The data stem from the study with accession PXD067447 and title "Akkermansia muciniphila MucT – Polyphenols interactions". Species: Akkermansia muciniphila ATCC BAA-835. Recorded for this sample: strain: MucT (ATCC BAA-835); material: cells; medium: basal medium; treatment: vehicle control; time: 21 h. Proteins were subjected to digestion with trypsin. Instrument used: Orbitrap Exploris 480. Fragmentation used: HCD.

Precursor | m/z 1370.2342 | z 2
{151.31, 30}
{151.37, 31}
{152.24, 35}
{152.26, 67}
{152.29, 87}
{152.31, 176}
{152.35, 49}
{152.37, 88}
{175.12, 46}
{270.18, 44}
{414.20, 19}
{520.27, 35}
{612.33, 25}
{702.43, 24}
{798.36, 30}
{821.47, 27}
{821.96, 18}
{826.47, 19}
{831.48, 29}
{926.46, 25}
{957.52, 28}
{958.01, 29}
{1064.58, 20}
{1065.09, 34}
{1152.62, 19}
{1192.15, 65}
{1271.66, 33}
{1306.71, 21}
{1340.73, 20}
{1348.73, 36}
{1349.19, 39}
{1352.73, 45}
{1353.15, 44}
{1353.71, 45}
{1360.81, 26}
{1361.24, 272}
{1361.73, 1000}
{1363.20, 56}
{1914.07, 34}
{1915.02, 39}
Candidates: {"QVEGTINGIGERAGNVALEEVIMALR": 0.60, "another sequence or form": 0.40}
Assignments: 175.12 [y1] | 702.43 [y6] | 831.48 [y7] | 821.47 [y15++] | 1192.15 [y23++] | 414.20 [b4] | 1340.73 [y12-NH3] | 1361.24 [precursor-H2O++] | 1361.73 [precursor-NH3++]